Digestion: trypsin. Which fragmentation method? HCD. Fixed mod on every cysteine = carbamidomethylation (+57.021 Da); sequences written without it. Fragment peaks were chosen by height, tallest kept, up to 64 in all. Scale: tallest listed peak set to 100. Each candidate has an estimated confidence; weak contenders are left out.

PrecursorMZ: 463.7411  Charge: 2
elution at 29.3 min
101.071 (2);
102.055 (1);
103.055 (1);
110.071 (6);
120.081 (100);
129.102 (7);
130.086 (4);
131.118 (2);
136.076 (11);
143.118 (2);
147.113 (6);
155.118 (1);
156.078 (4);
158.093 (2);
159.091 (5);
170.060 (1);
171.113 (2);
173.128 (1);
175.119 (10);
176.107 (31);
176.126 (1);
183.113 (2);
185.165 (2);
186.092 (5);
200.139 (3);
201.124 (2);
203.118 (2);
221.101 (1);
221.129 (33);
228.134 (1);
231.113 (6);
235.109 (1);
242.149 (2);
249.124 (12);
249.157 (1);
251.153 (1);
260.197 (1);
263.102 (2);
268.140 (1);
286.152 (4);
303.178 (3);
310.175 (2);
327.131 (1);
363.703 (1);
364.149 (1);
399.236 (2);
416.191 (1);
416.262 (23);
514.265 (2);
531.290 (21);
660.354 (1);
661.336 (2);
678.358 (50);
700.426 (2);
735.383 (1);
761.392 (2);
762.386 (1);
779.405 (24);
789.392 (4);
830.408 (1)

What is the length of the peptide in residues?
Residue count: 7.

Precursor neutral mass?
925.468 Da, which is the difference m/z − 1.00728 multiplied by 2.

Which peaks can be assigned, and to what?
y1 175.119, y2 303.178, y3 416.262, y4 531.290, y5 678.358, y6 779.405, b2 249.124, y1-NH3 158.093, y2-NH3 286.152, y3-NH3 399.236, y4-NH3 514.265, y5-H2O 660.354, y5-NH3 661.336, y6-H2O 761.392, y6-NH3 762.386, b2-H2O 231.113, a2 221.129, internal FD-CO 235.109, internal LQ 242.149, internal FD 263.102, internal TFD 364.149, imm Q 101.071, imm F 120.081

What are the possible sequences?
FTFDLQR (confidence 0.99)

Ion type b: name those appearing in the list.
b2.